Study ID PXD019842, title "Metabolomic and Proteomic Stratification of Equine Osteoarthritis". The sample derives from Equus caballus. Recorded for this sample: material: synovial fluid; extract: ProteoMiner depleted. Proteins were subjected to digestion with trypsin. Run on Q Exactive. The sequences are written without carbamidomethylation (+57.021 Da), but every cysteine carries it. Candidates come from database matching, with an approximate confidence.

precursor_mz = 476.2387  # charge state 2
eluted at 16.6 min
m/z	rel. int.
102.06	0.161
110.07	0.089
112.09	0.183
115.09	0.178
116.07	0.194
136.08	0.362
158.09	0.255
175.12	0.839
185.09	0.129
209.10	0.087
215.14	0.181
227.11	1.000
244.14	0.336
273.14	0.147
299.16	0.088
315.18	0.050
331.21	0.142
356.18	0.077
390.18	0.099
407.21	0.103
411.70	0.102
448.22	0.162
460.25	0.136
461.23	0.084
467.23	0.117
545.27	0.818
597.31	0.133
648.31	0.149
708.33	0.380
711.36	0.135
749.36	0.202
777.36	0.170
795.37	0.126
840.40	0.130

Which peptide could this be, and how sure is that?
1) SRYPSGER [confident, 99%]

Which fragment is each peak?
Imm-E at 102.06 | Imm-R-NH3 at 112.09 | Imm-Y at 136.08 | y1-NH3 at 158.09 | y1 at 175.12 | internal PS at 185.09 | b2-NH3 at 227.11 | b2 at 244.14 | y5(2+) at 273.14 | b3-NH3 at 390.18 | b3 at 407.21 | y4 at 448.22 | parent-H2O(2+) at 467.23 | y5 at 545.27 | b6 at 648.31 | y6 at 708.33 | a7 at 749.36 | b7 at 777.36

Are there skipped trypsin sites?
The enzyme failed to cut after R2, giving a count of 1.